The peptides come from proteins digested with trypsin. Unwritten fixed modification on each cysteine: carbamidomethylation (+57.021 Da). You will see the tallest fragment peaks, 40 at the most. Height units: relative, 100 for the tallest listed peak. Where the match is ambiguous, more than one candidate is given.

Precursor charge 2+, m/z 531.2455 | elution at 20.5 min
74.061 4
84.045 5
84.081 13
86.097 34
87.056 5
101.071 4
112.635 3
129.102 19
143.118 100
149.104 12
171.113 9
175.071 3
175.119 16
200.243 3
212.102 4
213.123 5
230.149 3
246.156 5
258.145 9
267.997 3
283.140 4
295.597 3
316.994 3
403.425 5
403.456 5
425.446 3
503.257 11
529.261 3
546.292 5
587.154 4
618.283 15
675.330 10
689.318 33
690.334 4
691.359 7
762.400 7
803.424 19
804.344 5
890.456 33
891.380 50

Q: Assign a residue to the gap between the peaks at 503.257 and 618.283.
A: It works out to 115.026, which fits aspartate (D) (residue mass 115.027).

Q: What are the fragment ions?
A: a2 143.118; y8 891.380; L/I immonium 86.097; y6 689.318; y1 175.119; y5 618.283; y4 503.257; b2 171.113; b3 258.145; y7 804.344; E-H2O immonium 84.045; y2 246.156; Q immonium 101.071; a3 230.149

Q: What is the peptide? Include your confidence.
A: GISDADQEAR
ID confidence: high, 99%
Lower-ranked matches: -